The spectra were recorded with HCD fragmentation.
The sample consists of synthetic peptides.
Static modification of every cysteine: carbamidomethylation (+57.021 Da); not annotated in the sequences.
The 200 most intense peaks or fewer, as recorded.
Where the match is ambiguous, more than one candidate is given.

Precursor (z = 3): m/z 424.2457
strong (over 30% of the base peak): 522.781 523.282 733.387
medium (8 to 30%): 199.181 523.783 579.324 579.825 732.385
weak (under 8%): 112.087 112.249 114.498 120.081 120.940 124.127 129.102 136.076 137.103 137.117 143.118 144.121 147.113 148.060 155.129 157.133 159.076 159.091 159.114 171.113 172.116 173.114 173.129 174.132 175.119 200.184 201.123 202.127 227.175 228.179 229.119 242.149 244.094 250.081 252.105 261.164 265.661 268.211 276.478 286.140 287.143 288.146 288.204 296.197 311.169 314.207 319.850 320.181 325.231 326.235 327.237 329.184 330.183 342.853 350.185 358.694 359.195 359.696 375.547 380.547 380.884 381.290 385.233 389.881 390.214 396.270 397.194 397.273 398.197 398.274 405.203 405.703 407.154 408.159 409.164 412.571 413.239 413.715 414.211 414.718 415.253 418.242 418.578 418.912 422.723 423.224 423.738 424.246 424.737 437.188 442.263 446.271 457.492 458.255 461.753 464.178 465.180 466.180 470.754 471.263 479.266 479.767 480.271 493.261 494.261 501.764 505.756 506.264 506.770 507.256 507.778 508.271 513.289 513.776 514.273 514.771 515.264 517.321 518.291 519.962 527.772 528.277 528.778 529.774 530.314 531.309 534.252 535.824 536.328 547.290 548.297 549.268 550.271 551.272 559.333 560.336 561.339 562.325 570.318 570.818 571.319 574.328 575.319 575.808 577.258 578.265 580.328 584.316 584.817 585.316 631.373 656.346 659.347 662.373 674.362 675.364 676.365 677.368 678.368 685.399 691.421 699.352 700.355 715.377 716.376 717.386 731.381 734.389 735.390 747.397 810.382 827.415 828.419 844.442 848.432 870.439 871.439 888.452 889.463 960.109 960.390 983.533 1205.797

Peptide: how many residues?
It has 11 residues.

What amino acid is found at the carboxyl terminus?
Arginine [R].

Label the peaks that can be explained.
- y1, 175.119
- y4, 530.314
- y4^2+, 265.661
- y5^2+, 330.183
- y6, 716.376
- y6^2+, 358.694
- y7, 844.442
- y8^2+, 479.266
- y9^2+, 522.781
- y10^2+, 579.324
- b2, 227.175
- b3, 314.207
- y3-NH3, 385.233
- y4-NH3, 513.289
- y6-NH3, 699.352
- y7-NH3, 827.415
- y7-H2O^2+, 413.715
- y7-NH3^2+, 414.211
- y8-NH3^2+, 470.754
- y9-H2O^2+, 513.776
- y9-NH3^2+, 514.273
- y10-H2O^2+, 570.318
- b3-H2O, 296.197
- a2, 199.181
- prec-H2O^3+, 418.242
- prec^3+, 424.246
- internal-LS-CO, 173.129
- internal-LS, 201.123
- internal-LQ, 242.149
- internal-SLQ-H2O, 311.169
- internal-SLQ, 329.184
- immonium R-NH3, 112.087
- internal-LS-CO M+1, 174.132
- a2 M+1, 200.184
- internal-LS M+1, 202.127
- b2 M+1, 228.179
- y6^2+ M+1, 359.195
- y6^2+ M+2, 359.696
- prec-H2O^3+ M+1, 418.578
- prec-H2O^3+ M+2, 418.912
- y8^2+ M+1, 479.767
- y8^2+ M+2, 480.271
- y9-NH3^2+ M+1, 514.771
- y9^2+ M+1, 523.282
- y9^2+ M+2, 523.783
- y10-H2O^2+ M+1, 570.818
- y10-H2O^2+ M+2, 571.319
- y10^2+ M+1, 579.825
- y10^2+ M+2, 580.328
- y6-NH3 M+1, 700.355
- y7-NH3 M+1, 828.419

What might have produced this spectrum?
LLSLQGEQARR (99%)